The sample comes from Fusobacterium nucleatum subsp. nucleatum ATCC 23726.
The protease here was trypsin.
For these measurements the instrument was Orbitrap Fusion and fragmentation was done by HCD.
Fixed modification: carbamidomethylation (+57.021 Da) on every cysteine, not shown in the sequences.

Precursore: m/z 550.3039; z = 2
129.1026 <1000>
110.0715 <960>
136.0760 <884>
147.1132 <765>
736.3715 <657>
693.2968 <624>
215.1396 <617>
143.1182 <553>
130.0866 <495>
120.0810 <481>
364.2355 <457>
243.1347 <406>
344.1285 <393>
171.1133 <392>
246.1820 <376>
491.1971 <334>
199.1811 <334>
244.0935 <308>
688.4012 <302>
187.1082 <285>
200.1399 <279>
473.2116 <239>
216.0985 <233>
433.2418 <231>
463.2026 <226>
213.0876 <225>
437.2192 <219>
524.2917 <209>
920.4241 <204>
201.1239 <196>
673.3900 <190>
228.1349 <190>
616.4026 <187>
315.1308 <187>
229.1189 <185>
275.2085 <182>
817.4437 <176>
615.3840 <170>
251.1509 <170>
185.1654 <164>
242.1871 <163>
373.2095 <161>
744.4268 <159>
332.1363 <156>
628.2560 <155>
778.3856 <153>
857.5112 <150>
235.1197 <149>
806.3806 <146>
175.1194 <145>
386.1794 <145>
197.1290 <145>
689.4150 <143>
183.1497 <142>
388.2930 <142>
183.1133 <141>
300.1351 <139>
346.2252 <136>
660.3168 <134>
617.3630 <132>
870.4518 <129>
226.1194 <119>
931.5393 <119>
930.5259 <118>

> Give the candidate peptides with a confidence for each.
IIHPDMFVK
Estimated probability: 0.99
Lower-ranked matches: none close

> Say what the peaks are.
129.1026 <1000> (y1-H2O)
110.0715 <960> (imm H)
136.0760 <884> (?)
147.1132 <765> (y1)
736.3715 <657> (y6)
693.2968 <624> (?)
215.1396 <617> (?)
143.1182 <553> (?)
130.0866 <495> (y1-NH3)
120.0810 <481> (imm F)
364.2355 <457> (b3)
243.1347 <406> (?)
344.1285 <393> (int(PDM))
171.1133 <392> (?)
246.1820 <376> (y2)
491.1971 <334> (int(PDMF))
199.1811 <334> (a2)
244.0935 <308> (?)
688.4012 <302> (?)
187.1082 <285> (?)
200.1399 <279> (?)
473.2116 <239> (?)
216.0985 <233> (?)
433.2418 <231> (?)
463.2026 <226> (?)
213.0876 <225> (?)
437.2192 <219> (y7++)
524.2917 <209> (y4)
920.4241 <204> (?)
201.1239 <196> (?)
673.3900 <190> (?)
228.1349 <190> (?)
616.4026 <187> (?)
315.1308 <187> (?)
229.1189 <185> (?)
275.2085 <182> (?)
817.4437 <176> (?)
615.3840 <170> (?)
251.1509 <170> (?)
185.1654 <164> (?)
242.1871 <163> (?)
373.2095 <161> (?)
744.4268 <159> (?)
332.1363 <156> (?)
628.2560 <155> (?)
778.3856 <153> (?)
857.5112 <150> (?)
235.1197 <149> (?)
806.3806 <146> (?)
175.1194 <145> (?)
386.1794 <145> (?)
197.1290 <145> (?)
689.4150 <143> (?)
183.1497 <142> (?)
388.2930 <142> (?)
183.1133 <141> (?)
300.1351 <139> (?)
346.2252 <136> (b3-H2O)
660.3168 <134> (?)
617.3630 <132> (?)
870.4518 <129> (?)
226.1194 <119> (?)
931.5393 <119> (?)
930.5259 <118> (?)